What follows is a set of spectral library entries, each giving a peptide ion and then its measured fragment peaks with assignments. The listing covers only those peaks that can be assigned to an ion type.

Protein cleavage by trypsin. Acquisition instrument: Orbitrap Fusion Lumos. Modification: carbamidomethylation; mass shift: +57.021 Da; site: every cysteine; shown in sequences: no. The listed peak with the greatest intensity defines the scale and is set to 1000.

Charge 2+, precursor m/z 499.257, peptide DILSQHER
110.071=25 imm(H)
175.119=123 y1
201.123=863 a2
229.118=255 b2
304.160=55 y2
342.203=28 b3
441.219=163 y3
569.277=170 y4
638.302=26 y5-H2O
639.284=53 y5-NH3
656.309=911 y5
751.380=70 y6-H2O
752.369=62 y6-NH3
769.393=1000 y6
Assignment confidence: near certain

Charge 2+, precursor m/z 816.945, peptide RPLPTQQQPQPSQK
101.070=48 imm(Q)
129.102=45 y1-H2O
130.086=22 y1-NH3
147.113=37 y1
226.119=106 internal-QP
257.161=70 y2-H2O
258.145=75 y2-NH3
275.171=63 y2
295.140=81 internal-QPS-H2O
313.151=59 internal-QPS
362.203=45 y3
367.245=78 b3
411.235=24 b7++
441.247=66 y4-H2O
442.233=34 y4-NH3
459.255=498 y4
565.338=29 b5
684.367=128 y6
693.401=76 b6
795.400=42 y7-NH3
807.943=33 p-H2O++
821.457=130 b7
921.519=177 a8
949.520=502 b8
1046.567=43 b9
1146.636=388 a10
1157.604=43 b10-NH3
1174.629=562 b10
1358.731=30 b12
1458.756=27 y13-H2O
1632.876=1000 p
Assignment confidence: near certain